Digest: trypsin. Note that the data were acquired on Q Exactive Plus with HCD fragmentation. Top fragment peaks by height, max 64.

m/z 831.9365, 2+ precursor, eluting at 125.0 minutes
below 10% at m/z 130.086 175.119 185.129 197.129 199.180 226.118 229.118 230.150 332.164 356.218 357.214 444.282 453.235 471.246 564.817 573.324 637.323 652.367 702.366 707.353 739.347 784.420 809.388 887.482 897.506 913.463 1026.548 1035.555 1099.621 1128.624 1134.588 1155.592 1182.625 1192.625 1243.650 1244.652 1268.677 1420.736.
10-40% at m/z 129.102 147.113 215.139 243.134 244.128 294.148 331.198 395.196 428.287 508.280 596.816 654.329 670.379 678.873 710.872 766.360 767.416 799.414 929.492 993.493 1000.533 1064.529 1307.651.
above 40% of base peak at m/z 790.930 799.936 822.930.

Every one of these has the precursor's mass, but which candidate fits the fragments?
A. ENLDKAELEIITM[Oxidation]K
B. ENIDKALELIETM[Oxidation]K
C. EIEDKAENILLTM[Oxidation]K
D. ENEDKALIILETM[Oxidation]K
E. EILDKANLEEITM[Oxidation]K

EILDKANLEEITM[Oxidation]K, candidate E. Matches among the b and y ions: 8 for A, 9 for B, 10 for C, 8 for D and 24 for E.

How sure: 99%
Identified fragments: 129.102 (y1-H2O), 130.086 (y1-NH3), 147.113 (y1), 215.139 (a2), 229.118 (int LD), 230.150 (y2-CH4SO), 243.134 (b2), 244.128 (int DK), 294.148 (y2), 331.198 (y3-CH4SO), 356.218 (b3), 357.214 (int LDK), 395.196 (y3), 444.282 (y4-CH4SO), 453.235 (b4-H2O), 471.246 (b4), 508.280 (y4), 564.817 (y10-CH4SO^2+), 573.324 (y5-CH4SO), 596.816 (y10^2+), 637.323 (y5), 652.367 (b6-H2O), 654.329 (y11^2+), 670.379 (b6), 678.873 (y12-CH4SO^2+), 702.366 (y6-CH4SO), 710.872 (y12^2+), 766.360 (y6), 767.416 (y13^2+), 784.420 (b7), 799.936 (parent-CH4SO^2+), 822.930 (parent-H2O^2+), 897.506 (b8), 929.492 (y8-CH4SO), 993.493 (y8), 1000.533 (y9-CH4SO), 1026.548 (b9), 1064.529 (y9), 1128.624 (y10-CH4SO), 1155.592 (b10), 1192.625 (y10), 1243.650 (y11-CH4SO), 1244.652 (y11-CH4SO 13C), 1268.677 (b11), 1307.651 (y11), 1420.736 (y12)